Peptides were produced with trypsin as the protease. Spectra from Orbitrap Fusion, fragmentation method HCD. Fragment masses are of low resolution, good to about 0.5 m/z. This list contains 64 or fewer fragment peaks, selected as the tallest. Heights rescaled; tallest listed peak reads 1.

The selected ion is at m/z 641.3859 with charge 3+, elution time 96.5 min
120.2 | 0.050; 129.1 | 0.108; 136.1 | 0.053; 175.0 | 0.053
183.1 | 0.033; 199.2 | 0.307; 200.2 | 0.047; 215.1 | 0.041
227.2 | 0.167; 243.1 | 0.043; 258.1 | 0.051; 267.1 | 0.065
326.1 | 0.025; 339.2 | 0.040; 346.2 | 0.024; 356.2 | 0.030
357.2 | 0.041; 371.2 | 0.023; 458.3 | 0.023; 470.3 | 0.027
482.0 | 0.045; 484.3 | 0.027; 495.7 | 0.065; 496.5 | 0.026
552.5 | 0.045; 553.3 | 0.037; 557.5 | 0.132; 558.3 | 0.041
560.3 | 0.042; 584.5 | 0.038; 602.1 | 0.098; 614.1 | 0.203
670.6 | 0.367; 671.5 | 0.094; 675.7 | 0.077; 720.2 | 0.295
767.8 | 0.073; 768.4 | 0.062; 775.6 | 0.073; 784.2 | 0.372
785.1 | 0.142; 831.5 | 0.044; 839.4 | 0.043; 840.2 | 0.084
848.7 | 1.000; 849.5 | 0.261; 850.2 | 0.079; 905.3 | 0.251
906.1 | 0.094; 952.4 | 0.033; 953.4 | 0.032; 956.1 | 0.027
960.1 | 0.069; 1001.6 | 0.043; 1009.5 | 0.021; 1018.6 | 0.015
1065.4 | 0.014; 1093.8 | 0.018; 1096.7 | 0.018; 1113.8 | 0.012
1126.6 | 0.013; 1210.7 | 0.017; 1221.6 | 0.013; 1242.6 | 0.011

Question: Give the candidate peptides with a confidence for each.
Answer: LLEQVLLVLEAERLQR
How sure: 0.99
Close rivals: nothing close

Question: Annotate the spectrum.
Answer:
175.0 y1
557.5 y9^2
614.1 y10^2
670.6 y11^2
720.2 y12^2
784.2 y13^2
848.7 y14^2
905.3 y15^2
227.2 b2
356.2 b3
484.3 b4
199.2 a2

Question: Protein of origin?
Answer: Nucleolar protein 9 (Nop9, Q8BMC4), residues 331 to 346.

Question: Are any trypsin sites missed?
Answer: After R13; 1 in total.